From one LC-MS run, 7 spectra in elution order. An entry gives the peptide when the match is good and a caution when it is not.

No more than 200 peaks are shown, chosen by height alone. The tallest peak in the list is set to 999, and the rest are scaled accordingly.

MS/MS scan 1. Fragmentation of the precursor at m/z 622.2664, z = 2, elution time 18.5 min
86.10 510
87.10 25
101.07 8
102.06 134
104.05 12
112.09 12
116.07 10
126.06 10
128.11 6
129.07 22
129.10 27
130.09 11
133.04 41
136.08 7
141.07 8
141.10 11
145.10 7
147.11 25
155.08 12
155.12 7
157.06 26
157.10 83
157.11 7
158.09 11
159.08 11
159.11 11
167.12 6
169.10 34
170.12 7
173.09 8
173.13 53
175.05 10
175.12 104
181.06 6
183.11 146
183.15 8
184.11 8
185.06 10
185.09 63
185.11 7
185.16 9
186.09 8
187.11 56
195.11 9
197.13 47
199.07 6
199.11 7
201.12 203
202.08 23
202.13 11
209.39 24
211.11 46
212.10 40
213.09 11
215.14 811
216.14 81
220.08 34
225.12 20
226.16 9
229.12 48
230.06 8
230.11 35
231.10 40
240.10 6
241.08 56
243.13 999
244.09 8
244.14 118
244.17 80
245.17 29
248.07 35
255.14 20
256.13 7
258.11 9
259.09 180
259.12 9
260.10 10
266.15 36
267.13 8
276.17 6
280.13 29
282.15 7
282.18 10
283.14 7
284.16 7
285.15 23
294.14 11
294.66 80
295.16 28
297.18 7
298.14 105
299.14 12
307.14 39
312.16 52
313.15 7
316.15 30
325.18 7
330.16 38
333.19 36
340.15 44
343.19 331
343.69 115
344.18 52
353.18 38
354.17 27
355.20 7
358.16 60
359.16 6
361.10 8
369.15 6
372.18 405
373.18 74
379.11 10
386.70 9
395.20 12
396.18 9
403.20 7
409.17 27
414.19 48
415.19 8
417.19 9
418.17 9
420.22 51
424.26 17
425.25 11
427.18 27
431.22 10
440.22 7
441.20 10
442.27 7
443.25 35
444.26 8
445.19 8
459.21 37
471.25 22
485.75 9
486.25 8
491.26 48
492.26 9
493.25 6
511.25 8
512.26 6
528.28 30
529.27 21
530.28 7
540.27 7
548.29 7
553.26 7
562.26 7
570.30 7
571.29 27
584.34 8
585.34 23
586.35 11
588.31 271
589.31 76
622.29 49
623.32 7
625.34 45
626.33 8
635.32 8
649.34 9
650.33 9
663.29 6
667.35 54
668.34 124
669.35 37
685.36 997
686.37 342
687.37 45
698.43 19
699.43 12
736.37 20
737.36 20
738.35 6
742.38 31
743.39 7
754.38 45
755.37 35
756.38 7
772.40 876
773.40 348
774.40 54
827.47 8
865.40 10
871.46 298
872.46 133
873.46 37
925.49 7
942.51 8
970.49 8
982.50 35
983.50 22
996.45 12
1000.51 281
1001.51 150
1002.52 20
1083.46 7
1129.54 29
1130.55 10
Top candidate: C(+57.02)SMETSLQC(+57.02)K [90%]
Ions assigned: 147.11 y1 +K, 307.14 y2 +C(+57.02), 635.32 y5 +SLQ, 736.37 y6 +T, 865.40 y7 +E, 996.45 y8 +M, 248.07 b2 +C(+57.02)S, 379.11 b3 +M, 129.10 y1-H2O, 130.09 y1-NH3, 417.19 y3-H2O, 418.17 y3-NH3, 230.06 b2-H2O, 361.10 b3-H2O, 133.04 a1, 220.08 a2, 86.10 L/I immonium, 101.07 Q immonium, 102.06 E immonium, 104.05 M immonium, 87.10 L/I immonium isotope
Apparently also in the isolation window: LEEVSPPASGTR (2+, m/z 621.82): 175.12 y1, 243.13 b2, 276.17 y2, 333.19 y3, 372.18 b3, 420.22 y4, 471.25 b4, 491.26 y5, 588.31 y6, 685.36 y7, 772.40 y8, 871.46 y9, 1000.51 y10, 1129.54 y11

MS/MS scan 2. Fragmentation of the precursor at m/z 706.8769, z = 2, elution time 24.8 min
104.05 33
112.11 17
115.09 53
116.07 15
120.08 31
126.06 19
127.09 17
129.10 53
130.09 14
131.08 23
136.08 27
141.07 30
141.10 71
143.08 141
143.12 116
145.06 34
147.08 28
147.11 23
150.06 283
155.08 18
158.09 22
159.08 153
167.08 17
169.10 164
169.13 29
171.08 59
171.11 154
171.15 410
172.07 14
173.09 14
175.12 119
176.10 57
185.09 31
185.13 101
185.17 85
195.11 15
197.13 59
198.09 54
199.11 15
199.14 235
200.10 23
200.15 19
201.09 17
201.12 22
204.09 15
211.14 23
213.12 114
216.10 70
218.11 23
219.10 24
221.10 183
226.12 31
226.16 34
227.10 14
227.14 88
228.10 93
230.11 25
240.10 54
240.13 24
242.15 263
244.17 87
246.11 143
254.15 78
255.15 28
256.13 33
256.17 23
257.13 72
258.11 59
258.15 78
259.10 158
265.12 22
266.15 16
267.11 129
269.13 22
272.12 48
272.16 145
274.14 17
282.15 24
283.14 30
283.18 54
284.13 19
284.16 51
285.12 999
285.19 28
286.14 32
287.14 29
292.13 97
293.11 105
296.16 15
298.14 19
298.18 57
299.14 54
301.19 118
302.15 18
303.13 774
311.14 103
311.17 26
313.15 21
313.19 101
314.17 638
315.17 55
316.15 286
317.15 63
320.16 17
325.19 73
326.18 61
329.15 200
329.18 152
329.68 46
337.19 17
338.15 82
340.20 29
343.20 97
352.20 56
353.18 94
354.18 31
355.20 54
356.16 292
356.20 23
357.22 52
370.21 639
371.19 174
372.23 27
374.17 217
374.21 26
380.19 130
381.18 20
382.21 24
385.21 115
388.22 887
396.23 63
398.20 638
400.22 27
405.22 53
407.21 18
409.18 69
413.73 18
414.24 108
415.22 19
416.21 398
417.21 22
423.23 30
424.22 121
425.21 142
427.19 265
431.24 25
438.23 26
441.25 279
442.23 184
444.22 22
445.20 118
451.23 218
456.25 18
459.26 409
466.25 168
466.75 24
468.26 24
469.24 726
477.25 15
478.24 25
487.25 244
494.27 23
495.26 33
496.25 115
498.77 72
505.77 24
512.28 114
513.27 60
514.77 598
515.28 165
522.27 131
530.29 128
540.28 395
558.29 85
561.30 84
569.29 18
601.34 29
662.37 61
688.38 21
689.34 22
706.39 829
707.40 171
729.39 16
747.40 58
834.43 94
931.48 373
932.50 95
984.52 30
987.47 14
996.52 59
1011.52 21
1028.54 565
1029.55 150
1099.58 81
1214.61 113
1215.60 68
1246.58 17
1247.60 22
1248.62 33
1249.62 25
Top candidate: VVDAPPSSVTSTPR [99%]
Ions assigned: 175.12 y1 +R, 561.30 y5, 747.40 y7 +SV, 834.43 y8 +S, 931.48 y9 +P, 466.25 y9++, 1028.54 y10 +P, 514.77 y10++, 1099.58 y11 +A, 1214.61 y12 +D, 199.14 b2 +VV, 314.17 b3 +D, 385.21 b4 +A, 158.09 y1-NH3, 255.15 y2-NH3, 729.39 y7-H2O, 1011.52 y10-NH3, 505.77 y10-H2O++, 296.16 b3-H2O, 171.15 a2, 357.22 a4, 200.15 b2 isotope, 466.75 y9++ isotope, 515.28 y10++ isotope, 932.50 y9 isotope, 1029.55 y10 isotope

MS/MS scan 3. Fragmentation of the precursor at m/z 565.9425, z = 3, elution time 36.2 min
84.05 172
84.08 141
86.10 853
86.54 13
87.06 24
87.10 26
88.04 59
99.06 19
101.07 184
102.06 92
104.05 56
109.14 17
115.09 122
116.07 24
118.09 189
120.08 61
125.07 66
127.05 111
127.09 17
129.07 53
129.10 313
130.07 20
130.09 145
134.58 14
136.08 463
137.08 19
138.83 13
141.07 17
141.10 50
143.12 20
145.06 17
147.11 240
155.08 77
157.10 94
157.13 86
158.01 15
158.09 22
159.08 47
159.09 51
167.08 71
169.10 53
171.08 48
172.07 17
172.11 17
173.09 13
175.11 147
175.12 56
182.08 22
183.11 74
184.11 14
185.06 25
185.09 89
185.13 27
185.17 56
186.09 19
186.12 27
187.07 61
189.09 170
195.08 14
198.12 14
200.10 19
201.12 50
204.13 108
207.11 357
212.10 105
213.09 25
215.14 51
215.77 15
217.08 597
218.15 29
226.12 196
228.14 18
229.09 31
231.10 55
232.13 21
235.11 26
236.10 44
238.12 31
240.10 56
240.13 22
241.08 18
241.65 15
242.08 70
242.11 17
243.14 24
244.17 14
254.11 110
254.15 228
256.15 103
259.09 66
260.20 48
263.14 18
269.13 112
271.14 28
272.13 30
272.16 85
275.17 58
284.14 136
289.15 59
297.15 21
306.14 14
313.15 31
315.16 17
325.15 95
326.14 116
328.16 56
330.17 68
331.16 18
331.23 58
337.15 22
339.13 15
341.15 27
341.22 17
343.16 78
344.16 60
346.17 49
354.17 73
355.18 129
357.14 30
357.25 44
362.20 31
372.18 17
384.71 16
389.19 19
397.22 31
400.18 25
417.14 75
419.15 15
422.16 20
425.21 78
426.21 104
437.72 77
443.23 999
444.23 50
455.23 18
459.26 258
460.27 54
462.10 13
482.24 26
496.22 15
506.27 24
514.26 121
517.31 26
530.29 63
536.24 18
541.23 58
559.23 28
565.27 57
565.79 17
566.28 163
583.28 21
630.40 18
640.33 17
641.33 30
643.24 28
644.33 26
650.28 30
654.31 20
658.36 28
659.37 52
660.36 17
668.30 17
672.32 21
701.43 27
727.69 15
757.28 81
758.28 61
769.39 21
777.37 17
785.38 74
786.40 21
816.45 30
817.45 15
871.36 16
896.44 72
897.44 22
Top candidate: GSDPWAAPQQQAPSAGK [90%]
Ions assigned: 147.11 y1 +K, 204.13 y2 +G, 275.17 y3 +A, 362.20 y4 +S, 459.26 y5 +P, 530.29 y6 +A, 658.36 y7 +Q, 786.40 y8 +Q, 506.27 y10++ +PQ, 145.06 b2 +GS, 357.14 b4 +DP, 129.10 y1-H2O, 130.09 y1-NH3, 186.12 y2-H2O, 173.09 y4-NH3++, 640.33 y7-H2O, 769.39 y8-NH3, 384.71 y8-H2O++, 127.05 b2-H2O, 242.08 b3-H2O, 339.13 b4-H2O, 84.05 Q-NH3 immonium, 84.08 K-NH3 immonium, 88.04 D immonium, 101.07 Q immonium, 159.09 W immonium

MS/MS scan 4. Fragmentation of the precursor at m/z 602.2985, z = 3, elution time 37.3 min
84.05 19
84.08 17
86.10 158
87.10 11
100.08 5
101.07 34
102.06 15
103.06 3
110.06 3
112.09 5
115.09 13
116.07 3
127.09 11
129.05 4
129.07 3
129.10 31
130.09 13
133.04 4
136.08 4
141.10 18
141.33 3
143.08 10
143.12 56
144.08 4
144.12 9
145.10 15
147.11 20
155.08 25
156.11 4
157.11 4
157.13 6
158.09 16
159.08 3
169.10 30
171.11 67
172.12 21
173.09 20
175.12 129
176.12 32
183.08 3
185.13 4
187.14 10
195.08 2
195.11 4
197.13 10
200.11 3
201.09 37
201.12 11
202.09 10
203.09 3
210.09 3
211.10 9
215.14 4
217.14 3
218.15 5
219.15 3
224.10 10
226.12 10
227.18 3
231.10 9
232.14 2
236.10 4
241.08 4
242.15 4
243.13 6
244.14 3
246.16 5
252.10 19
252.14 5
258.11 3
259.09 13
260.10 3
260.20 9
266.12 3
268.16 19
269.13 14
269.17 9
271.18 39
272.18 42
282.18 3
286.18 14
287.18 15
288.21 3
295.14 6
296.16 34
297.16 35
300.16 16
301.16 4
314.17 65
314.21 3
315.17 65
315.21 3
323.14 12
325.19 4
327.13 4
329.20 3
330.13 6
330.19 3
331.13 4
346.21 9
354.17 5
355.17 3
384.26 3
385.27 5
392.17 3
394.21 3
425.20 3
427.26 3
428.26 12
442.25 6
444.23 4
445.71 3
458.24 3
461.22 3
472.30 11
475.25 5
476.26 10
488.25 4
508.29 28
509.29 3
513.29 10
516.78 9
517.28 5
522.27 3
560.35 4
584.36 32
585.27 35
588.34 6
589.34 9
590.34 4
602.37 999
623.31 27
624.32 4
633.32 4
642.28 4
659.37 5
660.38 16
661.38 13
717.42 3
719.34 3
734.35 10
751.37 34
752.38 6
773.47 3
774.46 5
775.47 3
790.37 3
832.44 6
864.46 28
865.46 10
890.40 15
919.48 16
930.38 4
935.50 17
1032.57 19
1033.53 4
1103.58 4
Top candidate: AAQPPGPPAQPC(+57.02)QLC(+57.02)GR [40%]
Ions assigned: 175.12 y1 +R, 232.14 y2 +G, 392.17 y3 +C(+57.02), 633.32 y5 +QL, 890.40 y7 +PC(+57.02), 445.71 y7++, 719.34 y13++, 143.08 b2 +AA, 522.27 b6, 157.11 y1-H2O, 158.09 y1-NH3, 585.27 y10-NH3++, 115.09 a2, 252.14 int. PPG, 394.21 int. AQPP, 517.28 int. PPGPPA, 84.05 Q-NH3 immonium, 86.10 L/I immonium, 101.07 Q immonium, 112.09 R-NH3 immonium, 133.04 C(cam) immonium, 87.10 L/I immonium isotope, 176.12 y1 isotope
Apparently also in the isolation window: NGPALQDAYVR (2+, m/z 602.31): 269.13 b3, 508.29 y4, 623.31 y5, 751.37 y6, 864.46 y7, 935.50 y8

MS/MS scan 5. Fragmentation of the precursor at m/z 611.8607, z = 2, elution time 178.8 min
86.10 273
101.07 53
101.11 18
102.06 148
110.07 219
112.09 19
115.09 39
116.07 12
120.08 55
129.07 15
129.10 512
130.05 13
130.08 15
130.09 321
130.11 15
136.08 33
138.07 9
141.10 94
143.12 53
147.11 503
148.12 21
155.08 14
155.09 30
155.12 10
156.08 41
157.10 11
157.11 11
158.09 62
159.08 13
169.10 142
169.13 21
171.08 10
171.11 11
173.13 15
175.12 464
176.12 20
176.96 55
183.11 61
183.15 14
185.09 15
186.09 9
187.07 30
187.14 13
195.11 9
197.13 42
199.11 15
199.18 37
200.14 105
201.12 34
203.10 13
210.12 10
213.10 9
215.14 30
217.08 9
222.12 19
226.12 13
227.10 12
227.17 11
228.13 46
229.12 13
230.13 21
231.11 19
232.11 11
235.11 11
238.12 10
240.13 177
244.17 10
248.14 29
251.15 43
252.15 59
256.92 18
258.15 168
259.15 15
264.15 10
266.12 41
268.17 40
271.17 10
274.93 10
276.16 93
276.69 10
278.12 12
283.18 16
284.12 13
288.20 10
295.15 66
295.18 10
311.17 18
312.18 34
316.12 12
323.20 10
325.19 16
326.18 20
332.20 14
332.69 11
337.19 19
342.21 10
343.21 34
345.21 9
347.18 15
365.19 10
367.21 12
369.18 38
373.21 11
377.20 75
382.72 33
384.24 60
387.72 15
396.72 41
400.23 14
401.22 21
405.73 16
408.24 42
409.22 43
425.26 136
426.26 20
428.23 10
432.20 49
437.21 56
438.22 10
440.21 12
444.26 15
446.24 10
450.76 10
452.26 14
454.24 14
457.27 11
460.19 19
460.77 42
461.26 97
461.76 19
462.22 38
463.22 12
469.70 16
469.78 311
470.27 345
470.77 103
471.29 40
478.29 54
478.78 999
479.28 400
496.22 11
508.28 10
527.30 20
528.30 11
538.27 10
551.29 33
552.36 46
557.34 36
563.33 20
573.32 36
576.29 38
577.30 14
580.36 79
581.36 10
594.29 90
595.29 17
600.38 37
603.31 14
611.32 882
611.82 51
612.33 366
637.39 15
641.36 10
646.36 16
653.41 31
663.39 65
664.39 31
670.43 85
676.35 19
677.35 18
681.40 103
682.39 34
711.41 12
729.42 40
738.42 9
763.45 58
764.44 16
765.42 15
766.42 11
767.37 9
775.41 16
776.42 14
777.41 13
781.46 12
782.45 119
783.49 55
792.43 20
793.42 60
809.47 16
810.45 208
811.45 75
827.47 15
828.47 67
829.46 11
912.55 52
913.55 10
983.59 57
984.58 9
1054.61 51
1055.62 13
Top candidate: APAAEILLTPAR [99%]
Ions assigned: 175.12 y1 +R, 343.21 y3 +PA, 444.26 y4 +T, 557.34 y5 +L, 670.43 y6 +L, 912.55 y8 +EI, 983.59 y9 +A, 1054.61 y10 +A, 169.10 b2 +AP, 240.13 b3 +A, 311.17 b4 +A, 440.21 b5 +E, 157.11 y1-H2O, 158.09 y1-NH3, 326.18 y3-NH3, 653.41 y6-NH3, 222.12 b3-H2O, 141.10 a2, 283.18 a4, 86.10 L/I immonium, 102.06 E immonium, 112.09 R-NH3 immonium, 176.12 y1 isotope, 913.55 y8 isotope, 984.58 y9 isotope, 1055.62 y10 isotope

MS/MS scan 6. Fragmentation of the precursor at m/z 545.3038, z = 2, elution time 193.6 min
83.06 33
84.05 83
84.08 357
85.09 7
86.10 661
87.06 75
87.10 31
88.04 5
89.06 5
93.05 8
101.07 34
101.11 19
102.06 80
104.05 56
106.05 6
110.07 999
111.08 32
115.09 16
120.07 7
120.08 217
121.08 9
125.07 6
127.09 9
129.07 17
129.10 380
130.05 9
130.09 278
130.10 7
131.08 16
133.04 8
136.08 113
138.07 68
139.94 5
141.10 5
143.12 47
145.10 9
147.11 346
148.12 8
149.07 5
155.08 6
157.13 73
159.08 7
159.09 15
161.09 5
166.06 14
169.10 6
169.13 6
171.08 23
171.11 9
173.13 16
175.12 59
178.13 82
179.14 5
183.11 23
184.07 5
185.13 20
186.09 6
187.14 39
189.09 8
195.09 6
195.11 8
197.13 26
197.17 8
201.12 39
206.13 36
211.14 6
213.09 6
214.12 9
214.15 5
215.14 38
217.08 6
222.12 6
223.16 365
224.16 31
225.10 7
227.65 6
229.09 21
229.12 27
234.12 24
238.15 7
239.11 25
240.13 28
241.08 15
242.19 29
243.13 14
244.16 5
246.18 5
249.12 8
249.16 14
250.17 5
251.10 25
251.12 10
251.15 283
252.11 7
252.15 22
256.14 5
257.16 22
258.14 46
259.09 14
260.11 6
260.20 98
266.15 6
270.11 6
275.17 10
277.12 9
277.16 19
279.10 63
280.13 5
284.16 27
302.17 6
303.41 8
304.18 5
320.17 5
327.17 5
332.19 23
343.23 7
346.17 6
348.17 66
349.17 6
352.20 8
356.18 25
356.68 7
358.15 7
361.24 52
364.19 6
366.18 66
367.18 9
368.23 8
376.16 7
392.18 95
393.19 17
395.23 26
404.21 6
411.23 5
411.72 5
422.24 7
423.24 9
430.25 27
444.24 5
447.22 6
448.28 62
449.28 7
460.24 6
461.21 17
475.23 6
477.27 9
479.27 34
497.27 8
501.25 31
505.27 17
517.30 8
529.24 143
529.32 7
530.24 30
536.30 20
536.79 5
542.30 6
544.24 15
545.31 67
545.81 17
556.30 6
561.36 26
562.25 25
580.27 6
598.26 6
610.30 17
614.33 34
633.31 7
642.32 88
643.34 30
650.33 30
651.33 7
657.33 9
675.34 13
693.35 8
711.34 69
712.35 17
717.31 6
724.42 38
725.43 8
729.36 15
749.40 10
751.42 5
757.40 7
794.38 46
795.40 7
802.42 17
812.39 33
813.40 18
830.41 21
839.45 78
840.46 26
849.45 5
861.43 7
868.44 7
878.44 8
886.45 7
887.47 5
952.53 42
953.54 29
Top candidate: HLDYLSTLK [99%]
Ions assigned: 147.11 y1 +K, 260.20 y2 +L, 361.24 y3 +T, 448.28 y4 +S, 561.36 y5 +L, 724.42 y6 +Y, 839.45 y7 +D, 952.53 y8 +L, 251.15 b2 +HL, 366.18 b3 +D, 529.24 b4 +Y, 642.32 b5 +L, 729.36 b6 +S, 830.41 b7 +T, 129.10 y1-H2O, 130.09 y1-NH3, 242.19 y2-H2O, 343.23 y3-H2O, 348.17 b3-H2O, 711.34 b6-H2O, 356.18 b6-H2O++, 812.39 b7-H2O, 223.16 a2, 501.25 a4, 614.33 a5, 536.30 p-H2O++, 161.09 int. ST-CO, 171.08 int. ST-H2O, 173.13 int. LS-CO, 183.11 int. LS-H2O, 187.14 int. TL-CO, 189.09 int. ST, 197.13 int. TL-H2O, 201.12 int. LS, 215.14 int. TL, 229.12 int. LD, 249.16 int. YL-CO, 251.10 int. DY-CO, 277.16 int. YL, 279.10 int. DY, 284.16 int. LST-H2O, 302.17 int. LST, 346.17 int. YLS-H2O, 364.19 int. YLS, 392.18 int. LDY, 505.27 int. LDYL, 84.08 K-NH3 immonium, 86.10 L/I immonium, 88.04 D immonium, 101.11 K immonium, 110.07 H immonium, 136.08 Y immonium, 85.09 K-NH3 immonium isotope, 87.10 L/I immonium isotope, 111.08 H immonium isotope, 130.10 y1-H2O isotope, 148.12 y1 isotope, 224.16 a2 isotope, 250.17 int. YL-CO isotope, 252.11 int. DY-CO isotope, 252.15 b2 isotope, 349.17 b3-H2O isotope, 356.68 b6-H2O++ isotope, 367.18 b3 isotope, 393.19 int. LDY isotope, 449.28 y4 isotope, 530.24 b4 isotope, 712.35 b6-H2O isotope, 813.40 b7-H2O isotope, 840.46 y7 isotope

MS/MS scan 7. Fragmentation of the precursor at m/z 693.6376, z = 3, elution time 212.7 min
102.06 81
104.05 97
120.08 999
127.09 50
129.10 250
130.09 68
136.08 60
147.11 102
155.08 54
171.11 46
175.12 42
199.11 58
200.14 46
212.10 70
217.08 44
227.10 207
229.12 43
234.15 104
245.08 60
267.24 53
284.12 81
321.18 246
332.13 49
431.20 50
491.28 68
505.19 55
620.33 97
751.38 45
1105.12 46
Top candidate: GPEYDDFLDEFMEAVSSK [90%]
Ions assigned: 147.11 y1 +K, 234.15 y2 +S, 321.18 y3 +S, 491.28 y5 +AV, 620.33 y6 +E, 155.08 b2 +GP, 284.12 b3 +E, 129.10 y1-H2O, 130.09 y1-NH3, 127.09 a2, 171.11 int. AV, 199.11 int. PE-CO, 217.08 int. DE-CO, 227.10 int. PE, 229.12 int. LD, 245.08 int. DE, 332.13 int. MEA, 431.20 int. MEAV, 505.19 int. PEYD, 102.06 E immonium, 104.05 M immonium, 120.08 F immonium, 136.08 Y immonium

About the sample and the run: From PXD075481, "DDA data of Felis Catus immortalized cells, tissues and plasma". Material from Felis catus was analysed. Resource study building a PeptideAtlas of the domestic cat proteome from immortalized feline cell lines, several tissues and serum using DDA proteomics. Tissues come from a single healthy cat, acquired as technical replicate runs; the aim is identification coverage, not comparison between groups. Sample conditions: material: brain tissue; health: healthy. The sample was digested using trypsin. MS instrument: Q Exactive HF | fragmentation: HCD.